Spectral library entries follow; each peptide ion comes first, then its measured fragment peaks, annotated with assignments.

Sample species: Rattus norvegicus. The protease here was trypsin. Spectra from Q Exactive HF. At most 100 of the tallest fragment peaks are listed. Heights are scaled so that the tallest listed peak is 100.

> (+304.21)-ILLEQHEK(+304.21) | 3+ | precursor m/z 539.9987
110.071 ; intensité 100 H immonium
580.362 ; intensité 65 y2
717.421 ; intensité 62 y3
531.382 ; intensité 59 b2
773.509 ; intensité 57 b4
644.466 ; intensité 52 b3
451.320 ; intensité 49 y1
901.567 ; intensité 43 b5
418.298 ; intensité 39 b1
1461.859 ; intensité 34
1617.979 ; intensité 23 p
828.452 ; intensité 21 y4-NH3
1456.843 ; intensité 18
305.214 ; intensité 13 whole tag
1444.840 ; intensité 13
230.170 ; intensité 10
790.535 ; intensité 10
1200.691 ; intensité 10 y7
390.304 ; intensité 10 a1
249.098 ; intensité 10 int(HE-H2O)
1038.626 ; intensité 9 b6
414.238 ; intensité 9 y4-H2O^2
323.225 ; intensité 8
1297.706 ; intensité 8
974.523 ; intensité 8 y5
221.103 ; intensité 8
562.352 ; intensité 7 y2-H2O
745.514 ; intensité 7 a4
267.109 ; intensité 7 int(HE)
1308.744 ; intensité 6
956.510 ; intensité 6 y5-H2O
873.573 ; intensité 6 a5
1305.739 ; intensité 5
388.288 ; intensité 5
1087.604 ; intensité 5 y6
1439.819 ; intensité 5
845.480 ; intensité 5 y4
1600.955 ; intensité 5
584.339 ; intensité 5 b7^2
1185.675 ; intensité 5
681.399 ; intensité 5
1307.749 ; intensité 4
1313.772 ; intensité 4
1279.681 ; intensité 4
1290.719 ; intensité 4
1388.820 ; intensité 4
1598.969 ; intensité 3
557.285 ; intensité 3
562.303 ; intensité 3
233.181 ; intensité 3
579.357 ; intensité 3
616.472 ; intensité 3 a3
1010.630 ; intensité 3 a6
1303.731 ; intensité 3
939.486 ; intensité 3
239.114 ; intensité 3 int(HE-CO)
423.241 ; intensité 3 y4^2
827.469 ; intensité 3 y4-H2O
1139.673 ; intensité 3 a7
470.246 ; intensité 3
713.911 ; intensité 3
1295.710 ; intensité 3
772.507 ; intensité 3
240.098 ; intensité 3
673.336 ; intensité 2
544.306 ; intensité 2 y6^2
530.377 ; intensité 2
175.119 ; intensité 2
1285.706 ; intensité 2
560.296 ; intensité 2
994.635 ; intensité 2
1012.546 ; intensité 2
120.081 ; intensité 2
220.119 ; intensité 2
545.340 ; intensité 2
450.317 ; intensité 2
248.114 ; intensité 2
378.141 ; intensité 2
266.125 ; intensité 2 int(QH)
243.134 ; intensité 2 int(LE)
440.283 ; intensité 2
503.388 ; intensité 2 a2
1581.943 ; intensité 2
290.181 ; intensité 2
395.167 ; intensité 2 int(EQH)
405.228 ; intensité 2
1021.599 ; intensité 2 b6-NH3
716.421 ; intensité 2
227.175 ; intensité 2 int(LL)
1167.674 ; intensité 2 b7
590.347 ; intensité 2
285.119 ; intensité 2
417.295 ; intensité 2
497.307 ; intensité 2
136.076 ; intensité 2
151.096 ; intensité 2
643.465 ; intensité 2
232.177 ; intensité 2
333.189 ; intensité 2
1053.608 ; intensité 2
Posterior probability: 99%